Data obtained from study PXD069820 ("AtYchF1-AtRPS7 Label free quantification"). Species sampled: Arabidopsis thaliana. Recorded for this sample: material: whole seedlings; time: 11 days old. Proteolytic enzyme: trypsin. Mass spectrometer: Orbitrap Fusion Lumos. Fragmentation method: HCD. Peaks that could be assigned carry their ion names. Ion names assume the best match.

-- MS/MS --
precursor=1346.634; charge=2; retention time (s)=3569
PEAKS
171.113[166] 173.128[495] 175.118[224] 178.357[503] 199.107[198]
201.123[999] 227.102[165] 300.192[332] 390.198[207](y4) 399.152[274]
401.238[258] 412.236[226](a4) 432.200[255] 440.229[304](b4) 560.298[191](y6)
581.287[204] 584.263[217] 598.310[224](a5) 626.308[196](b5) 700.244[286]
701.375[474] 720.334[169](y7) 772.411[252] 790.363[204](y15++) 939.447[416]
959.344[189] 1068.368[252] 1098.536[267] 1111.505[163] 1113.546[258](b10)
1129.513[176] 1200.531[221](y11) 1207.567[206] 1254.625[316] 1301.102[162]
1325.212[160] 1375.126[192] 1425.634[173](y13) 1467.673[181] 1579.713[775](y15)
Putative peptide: WPVGWPIGGYPGPQGPYYC[+57.0215]GIGADK
Chance of being right: 90%
Calculated mass: 2691.2580 Da; Bonds covered: 8 of 24; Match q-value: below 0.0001